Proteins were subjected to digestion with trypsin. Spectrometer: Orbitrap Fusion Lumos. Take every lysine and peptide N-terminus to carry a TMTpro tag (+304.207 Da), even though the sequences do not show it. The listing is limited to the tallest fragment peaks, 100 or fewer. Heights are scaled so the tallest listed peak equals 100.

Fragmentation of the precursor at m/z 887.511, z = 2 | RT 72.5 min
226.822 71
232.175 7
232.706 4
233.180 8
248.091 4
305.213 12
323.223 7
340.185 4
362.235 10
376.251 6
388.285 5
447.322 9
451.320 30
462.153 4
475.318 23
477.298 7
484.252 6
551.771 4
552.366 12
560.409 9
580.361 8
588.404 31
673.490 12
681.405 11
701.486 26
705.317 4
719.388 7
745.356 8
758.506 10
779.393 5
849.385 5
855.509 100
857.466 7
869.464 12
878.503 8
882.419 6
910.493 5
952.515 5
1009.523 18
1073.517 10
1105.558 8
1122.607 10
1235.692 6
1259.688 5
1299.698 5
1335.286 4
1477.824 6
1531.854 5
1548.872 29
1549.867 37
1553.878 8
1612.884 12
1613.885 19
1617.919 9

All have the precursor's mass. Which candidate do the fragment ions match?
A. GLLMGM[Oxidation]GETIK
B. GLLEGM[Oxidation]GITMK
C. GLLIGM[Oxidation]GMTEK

GLLIGM[Oxidation]GMTEK, listed as C. Match counts for b and y ions: 5 for A, 5 for B and 11 for C.

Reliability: strong
Peak identities: intact tag = 305.21, b1 = 362.24, a2 = 447.32, y1 = 451.32, b2 = 475.32, a3 = 560.41, y2 = 580.36, b3 = 588.40, a4 = 673.49, y3 = 681.41, b4 = 701.49, b5 = 758.51, precursor-CH4SO²⁺ = 855.51, y5 = 869.46, precursor-H2O²⁺ = 878.50, y7-CH4SO = 1009.52, y7 = 1073.52, y8-CH4SO = 1122.61, y9-CH4SO = 1235.69, b10-CH4SO = 1259.69, y9 = 1299.70